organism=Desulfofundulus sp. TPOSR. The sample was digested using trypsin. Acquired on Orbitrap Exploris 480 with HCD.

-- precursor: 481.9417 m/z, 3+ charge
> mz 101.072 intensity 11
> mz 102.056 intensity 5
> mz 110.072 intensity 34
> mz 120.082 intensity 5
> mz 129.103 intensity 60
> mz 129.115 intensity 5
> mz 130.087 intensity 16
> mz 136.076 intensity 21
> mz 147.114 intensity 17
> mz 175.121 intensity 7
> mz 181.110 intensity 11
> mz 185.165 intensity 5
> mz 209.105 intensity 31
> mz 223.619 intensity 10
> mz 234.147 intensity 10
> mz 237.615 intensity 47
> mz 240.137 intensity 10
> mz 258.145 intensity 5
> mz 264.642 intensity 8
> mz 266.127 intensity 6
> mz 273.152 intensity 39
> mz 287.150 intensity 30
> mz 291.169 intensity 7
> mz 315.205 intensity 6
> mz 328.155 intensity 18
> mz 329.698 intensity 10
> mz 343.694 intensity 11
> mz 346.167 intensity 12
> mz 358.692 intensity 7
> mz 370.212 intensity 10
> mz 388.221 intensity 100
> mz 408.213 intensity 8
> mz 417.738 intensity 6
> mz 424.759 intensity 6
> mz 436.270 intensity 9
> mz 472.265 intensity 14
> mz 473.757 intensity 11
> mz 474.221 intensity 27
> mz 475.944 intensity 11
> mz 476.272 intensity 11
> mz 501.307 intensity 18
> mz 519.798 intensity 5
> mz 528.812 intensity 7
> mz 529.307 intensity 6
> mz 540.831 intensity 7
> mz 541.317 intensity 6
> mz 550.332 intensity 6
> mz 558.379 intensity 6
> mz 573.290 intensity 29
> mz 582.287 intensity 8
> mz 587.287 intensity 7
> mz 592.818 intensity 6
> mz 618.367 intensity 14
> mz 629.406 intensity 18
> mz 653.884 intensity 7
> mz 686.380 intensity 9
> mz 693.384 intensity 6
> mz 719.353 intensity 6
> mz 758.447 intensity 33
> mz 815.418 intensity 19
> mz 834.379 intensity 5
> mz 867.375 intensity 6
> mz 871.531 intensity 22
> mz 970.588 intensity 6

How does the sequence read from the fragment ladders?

Since the precursor at m/z 481.9417 has charge 3+, its neutral mass is 1442.803 Da.

We read the y series from the C-terminus, starting from water plus a proton (19.018):
y1 147.114: +128.096 = K
y2 234.147: +87.033 = S
y3 291.169: +57.022 = G
y4 388.221: +97.052 = P
y5 501.307: +113.086 = L/I
y6 629.406: +128.099 = K
y7 758.447: +129.041 = E
y8 871.531: +113.084 = L/I
y9 970.588: +99.057 = V
From the last y ion up to MH+: 473.22 = residues left unassigned

b ladder from the N-terminus, baseline proton = 1.007:
b2 209.105: +208.098 = a gap that fits A + H (order open)
b3 346.167: +137.062 = H
b4 474.221: +128.054 = Q
b5 573.290: +99.069 = V
b6 686.380: +113.090 = L/I
b7 815.418: +129.038 = E

Sequence with mass gaps: {208.098}HQVLEKLPGSK. Each L may be isoleucine.

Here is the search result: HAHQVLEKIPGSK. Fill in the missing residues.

- HA: calculated 208.096, observed 208.098
Whole peptide: calculated 1442.799 Da, measured 1442.803.

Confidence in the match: secure
Fragment ions:
- 388.221: y4
- 129.103: y1-H2O
- 237.615: b4²⁺
- 273.152: y3-H2O
- 110.072: Imm-H
- 758.447: y7
- 209.105: b2
- 287.150: b5²⁺
- 573.290: b5
- 474.221: b4
- 871.531: y8
- 815.418: b7
- 629.406: y6
- 328.155: b3-H2O
- 501.307: y5
- 147.114: y1
- 130.087: y1-NH3
- 618.367: y11²⁺
- 472.265: b8²⁺
- 346.167: b3
- 476.272: precursor-NH3³⁺
- 101.072: Imm-Q
- 475.944: precursor-H2O³⁺
- 181.110: a2
- 343.694: b6²⁺
- 234.147: y2
- 240.137: internal EK-H2O
- 370.212: y4-H2O
- 686.380: b6
- 436.270: y8²⁺
- 408.213: b7²⁺
- 540.831: y10-H2O²⁺
- 528.812: b9²⁺
- 653.884: y12²⁺
- 291.169: y3
- 315.205: y6²⁺
- 266.127: internal HQ
- 541.317: y10-NH3²⁺
- 970.588: y9
- 519.798: b9-H2O²⁺
- 258.145: internal EK
- 102.056: Imm-E